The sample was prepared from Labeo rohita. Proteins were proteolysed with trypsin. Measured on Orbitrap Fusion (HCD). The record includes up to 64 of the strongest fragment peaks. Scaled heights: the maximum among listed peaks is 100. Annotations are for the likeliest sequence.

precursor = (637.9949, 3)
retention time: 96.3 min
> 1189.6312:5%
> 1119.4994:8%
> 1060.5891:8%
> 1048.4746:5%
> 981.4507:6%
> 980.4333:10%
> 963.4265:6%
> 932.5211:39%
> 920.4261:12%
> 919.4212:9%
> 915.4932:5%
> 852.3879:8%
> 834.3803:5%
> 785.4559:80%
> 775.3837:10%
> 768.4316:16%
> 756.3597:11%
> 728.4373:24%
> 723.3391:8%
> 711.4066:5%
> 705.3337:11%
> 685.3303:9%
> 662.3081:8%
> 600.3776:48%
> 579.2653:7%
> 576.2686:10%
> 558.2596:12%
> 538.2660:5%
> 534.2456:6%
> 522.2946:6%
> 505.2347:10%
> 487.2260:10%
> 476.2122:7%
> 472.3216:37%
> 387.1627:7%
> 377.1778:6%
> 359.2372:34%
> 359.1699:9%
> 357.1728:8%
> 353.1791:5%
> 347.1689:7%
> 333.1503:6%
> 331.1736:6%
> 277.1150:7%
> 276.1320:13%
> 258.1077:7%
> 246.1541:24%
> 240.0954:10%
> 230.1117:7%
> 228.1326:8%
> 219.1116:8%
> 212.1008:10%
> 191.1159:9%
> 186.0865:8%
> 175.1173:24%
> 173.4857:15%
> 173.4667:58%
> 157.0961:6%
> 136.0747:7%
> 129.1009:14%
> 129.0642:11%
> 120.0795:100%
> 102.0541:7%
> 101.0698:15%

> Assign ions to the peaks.
175.1173 -> y1, 246.1541 -> y2, 359.2372 -> y3, 472.3216 -> y4, 600.3776 -> y5, 728.4373 -> y6, 785.4559 -> y7, 932.5211 -> y8, 1060.5891 -> y9, 1189.6312 -> y10, 129.0642 -> b2, 230.1117 -> b3, 377.1778 -> b4, 505.2347 -> b5, 576.2686 -> b6, 723.3391 -> b7, 852.3879 -> b8, 980.4333 -> b9, 711.4066 -> y6-NH3, 768.4316 -> y7-NH3, 915.4932 -> y8-NH3, 212.1008 -> b3-H2O, 359.1699 -> b4-H2O, 487.2260 -> b5-H2O, 558.2596 -> b6-H2O, 705.3337 -> b7-H2O, 834.3803 -> b8-H2O, 963.4265 -> b9-NH3, 101.0698 -> a2, 186.0865 -> int GQ, 191.1159 -> int AF-CO, 219.1116 -> int AF, 240.0954 -> int EQ-H2O, 258.1077 -> int EQ, 276.1320 -> int FQ, 277.1150 -> int FE, 333.1503 -> int QFG, 347.1689 -> int FQA, 476.2122 -> int QAFE, 102.0541 -> immonium E, 120.0795 -> immonium F

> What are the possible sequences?
1. AGTFQAFEQFGQQLLAR	99%

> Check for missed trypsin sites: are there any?
None present.

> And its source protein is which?
Spectrin alpha chain, non-erythrocytic 1 (ROHU_029382, A0A498LWN5), residues 1356 to 1372; number of other genes with the same peptide: 1.